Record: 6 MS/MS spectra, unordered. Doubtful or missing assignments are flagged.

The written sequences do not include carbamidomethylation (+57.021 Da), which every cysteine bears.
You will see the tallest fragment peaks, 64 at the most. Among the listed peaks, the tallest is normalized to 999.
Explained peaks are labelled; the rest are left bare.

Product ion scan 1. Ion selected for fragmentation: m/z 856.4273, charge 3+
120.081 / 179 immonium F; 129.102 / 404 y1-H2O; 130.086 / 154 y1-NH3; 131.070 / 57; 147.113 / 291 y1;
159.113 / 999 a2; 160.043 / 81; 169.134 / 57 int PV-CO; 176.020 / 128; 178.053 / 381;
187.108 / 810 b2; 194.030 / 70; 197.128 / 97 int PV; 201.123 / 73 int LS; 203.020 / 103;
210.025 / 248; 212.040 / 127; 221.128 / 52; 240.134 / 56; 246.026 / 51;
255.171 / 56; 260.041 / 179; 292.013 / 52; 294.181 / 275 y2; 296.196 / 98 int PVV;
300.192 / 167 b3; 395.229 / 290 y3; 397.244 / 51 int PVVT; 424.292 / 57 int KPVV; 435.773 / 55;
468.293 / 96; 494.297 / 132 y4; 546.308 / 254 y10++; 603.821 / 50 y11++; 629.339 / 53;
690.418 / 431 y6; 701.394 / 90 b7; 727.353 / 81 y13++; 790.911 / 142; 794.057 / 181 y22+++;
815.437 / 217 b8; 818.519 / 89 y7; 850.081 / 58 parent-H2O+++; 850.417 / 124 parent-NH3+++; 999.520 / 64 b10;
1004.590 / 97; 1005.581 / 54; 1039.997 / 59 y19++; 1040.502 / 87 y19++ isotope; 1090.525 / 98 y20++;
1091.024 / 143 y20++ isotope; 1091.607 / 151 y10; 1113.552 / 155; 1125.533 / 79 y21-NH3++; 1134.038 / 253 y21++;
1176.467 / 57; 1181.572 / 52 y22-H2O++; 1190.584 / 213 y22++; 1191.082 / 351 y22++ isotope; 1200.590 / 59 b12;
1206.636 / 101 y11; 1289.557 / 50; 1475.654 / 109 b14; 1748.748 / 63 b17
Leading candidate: SVLSTGRNPSNSCDSGEKPVVTFK at M+1
Confidence: very high, 99%
Not ruled out: none
Molecular formula: C107H176N32O39S; Monoisotopic mass: 2565.2493 Da; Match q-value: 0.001

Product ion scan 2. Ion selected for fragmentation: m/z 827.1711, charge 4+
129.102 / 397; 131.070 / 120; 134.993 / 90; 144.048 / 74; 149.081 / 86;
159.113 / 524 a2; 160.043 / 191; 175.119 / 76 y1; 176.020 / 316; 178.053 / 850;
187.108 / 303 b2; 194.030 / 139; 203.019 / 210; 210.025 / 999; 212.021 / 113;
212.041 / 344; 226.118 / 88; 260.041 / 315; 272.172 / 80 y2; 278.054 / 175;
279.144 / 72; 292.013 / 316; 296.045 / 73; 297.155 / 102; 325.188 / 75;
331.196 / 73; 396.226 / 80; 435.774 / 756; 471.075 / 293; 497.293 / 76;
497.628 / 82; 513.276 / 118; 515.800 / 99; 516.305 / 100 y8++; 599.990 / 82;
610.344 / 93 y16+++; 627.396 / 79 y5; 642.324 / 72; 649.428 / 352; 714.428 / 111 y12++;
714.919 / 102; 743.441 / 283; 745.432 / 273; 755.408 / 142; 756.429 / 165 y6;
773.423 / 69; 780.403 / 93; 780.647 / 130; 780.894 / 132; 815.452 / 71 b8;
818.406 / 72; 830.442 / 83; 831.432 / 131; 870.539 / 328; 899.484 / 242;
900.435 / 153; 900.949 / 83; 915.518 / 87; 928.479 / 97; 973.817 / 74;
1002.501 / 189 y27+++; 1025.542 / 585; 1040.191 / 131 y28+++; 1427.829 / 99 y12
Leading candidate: SVLSTGRNPSN(+0.98)SCDSGEKPVVTFKENIKPR at M+1
Confidence: low, 45%
Not ruled out: SVLSTGRNPSNSCDSGEKPVVTFKENIKPR at M+2 (very low, 25%); SVLSTGRN(+0.98)PSNSCDSGEKPVVTFKENIKPR at M+1 (very low, 15%)
The extra dalton could be deamidation or an isotope peak.

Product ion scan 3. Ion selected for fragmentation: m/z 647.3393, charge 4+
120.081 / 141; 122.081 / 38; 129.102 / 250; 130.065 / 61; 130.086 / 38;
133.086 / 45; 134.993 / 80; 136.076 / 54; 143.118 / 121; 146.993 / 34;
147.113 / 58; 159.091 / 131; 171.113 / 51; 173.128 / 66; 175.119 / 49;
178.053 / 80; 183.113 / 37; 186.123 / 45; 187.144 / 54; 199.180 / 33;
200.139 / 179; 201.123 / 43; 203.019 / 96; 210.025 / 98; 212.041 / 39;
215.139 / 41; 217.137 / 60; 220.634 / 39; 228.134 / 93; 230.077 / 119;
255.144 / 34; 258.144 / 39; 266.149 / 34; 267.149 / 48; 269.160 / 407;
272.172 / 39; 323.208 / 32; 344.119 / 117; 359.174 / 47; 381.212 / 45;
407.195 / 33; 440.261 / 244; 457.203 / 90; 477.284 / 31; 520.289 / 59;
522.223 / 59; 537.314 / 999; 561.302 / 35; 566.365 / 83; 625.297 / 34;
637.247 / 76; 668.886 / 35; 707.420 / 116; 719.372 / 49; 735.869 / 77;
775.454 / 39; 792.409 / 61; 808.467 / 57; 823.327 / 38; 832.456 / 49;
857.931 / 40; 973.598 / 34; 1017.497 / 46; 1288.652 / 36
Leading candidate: not identified

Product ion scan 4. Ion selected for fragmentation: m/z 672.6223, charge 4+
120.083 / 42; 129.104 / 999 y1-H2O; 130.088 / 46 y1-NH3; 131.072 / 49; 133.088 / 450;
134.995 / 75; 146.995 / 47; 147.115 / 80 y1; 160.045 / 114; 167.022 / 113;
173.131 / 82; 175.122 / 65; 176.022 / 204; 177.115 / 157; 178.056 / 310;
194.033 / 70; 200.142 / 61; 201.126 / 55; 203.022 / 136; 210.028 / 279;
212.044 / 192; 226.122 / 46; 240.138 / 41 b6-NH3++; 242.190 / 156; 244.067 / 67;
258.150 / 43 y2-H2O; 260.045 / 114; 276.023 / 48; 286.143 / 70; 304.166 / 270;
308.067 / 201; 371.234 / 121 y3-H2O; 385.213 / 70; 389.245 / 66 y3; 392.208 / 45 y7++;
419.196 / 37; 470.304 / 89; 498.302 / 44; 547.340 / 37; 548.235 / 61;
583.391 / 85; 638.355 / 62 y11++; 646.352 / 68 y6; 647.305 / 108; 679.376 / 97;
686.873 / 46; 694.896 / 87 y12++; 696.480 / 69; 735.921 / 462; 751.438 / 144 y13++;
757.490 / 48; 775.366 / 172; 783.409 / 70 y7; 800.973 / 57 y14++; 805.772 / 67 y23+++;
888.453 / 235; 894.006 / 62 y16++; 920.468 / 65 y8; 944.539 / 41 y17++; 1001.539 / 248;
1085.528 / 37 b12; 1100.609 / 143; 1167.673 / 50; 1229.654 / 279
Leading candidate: AAKPGANSTTDAVLLNKLHHAADLEK at M+2
Confidence: high, 85%
Not ruled out: AAKPGAN(+0.98)STTDAVLLNKLHHAADLEK at M+1 (very low, 5%)
The extra dalton could be deamidation or an isotope peak.
Molecular formula: C116H193N35O38; Monoisotopic mass: 2684.4246 Da; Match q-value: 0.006

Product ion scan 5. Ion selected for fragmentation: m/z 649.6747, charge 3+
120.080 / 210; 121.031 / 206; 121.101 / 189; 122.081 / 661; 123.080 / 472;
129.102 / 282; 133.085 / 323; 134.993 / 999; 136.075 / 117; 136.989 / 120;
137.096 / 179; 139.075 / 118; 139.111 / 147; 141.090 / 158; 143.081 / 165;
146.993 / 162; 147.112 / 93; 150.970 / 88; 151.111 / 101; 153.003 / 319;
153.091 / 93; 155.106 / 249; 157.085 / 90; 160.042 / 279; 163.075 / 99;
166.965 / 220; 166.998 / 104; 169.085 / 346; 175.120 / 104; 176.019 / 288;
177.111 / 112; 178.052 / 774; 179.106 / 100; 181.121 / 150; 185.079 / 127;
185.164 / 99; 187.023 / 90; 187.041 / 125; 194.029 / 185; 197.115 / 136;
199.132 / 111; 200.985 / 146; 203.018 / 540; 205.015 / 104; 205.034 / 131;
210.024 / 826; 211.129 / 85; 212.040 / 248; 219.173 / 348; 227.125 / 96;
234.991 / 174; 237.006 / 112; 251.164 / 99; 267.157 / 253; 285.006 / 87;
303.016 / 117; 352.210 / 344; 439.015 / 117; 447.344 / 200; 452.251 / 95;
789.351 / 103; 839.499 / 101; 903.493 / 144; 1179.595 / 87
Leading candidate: unknown

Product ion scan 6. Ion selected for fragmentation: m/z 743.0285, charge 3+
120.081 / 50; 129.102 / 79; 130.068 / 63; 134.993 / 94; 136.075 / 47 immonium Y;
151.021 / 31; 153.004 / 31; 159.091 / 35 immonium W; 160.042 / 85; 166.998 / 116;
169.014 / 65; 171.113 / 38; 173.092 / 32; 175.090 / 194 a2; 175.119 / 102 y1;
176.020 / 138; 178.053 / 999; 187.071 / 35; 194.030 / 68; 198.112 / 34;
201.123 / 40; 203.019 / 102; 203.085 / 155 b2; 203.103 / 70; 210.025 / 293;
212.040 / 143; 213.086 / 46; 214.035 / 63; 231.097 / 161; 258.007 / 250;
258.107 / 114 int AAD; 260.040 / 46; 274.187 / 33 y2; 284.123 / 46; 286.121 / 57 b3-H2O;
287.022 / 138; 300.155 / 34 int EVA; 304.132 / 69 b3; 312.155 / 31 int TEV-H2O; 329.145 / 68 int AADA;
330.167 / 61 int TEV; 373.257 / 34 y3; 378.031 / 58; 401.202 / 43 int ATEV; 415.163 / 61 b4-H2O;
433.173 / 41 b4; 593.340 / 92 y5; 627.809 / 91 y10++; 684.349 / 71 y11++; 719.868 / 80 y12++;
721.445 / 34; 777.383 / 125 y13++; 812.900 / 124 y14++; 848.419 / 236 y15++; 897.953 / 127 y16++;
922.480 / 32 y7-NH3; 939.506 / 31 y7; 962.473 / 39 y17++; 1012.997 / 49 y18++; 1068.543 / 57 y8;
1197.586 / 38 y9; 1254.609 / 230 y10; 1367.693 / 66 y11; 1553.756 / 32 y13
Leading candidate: MATEVAADALGEEW(+31.99)KGYVVR
Confidence: high, 90%
Not ruled out: none
Molecular formula: C97H151N25O33S; Monoisotopic mass: 2226.0627 Da; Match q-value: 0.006

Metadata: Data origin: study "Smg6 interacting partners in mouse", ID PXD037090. The sample was sourced from Mus musculus. Adult mouse testis lysate in nondenaturing buffer; IP with anti-SMG6, anti-SMG7 or rabbit IgG on Dynabeads Protein G; washed; nanoLC (C18, 30 min gradient) Orbitrap MS with HCD data-dependent acquisition. Peptides were produced with trypsin as the protease. For these measurements the instrument was LTQ Orbitrap Elite and fragmentation was done by HCD.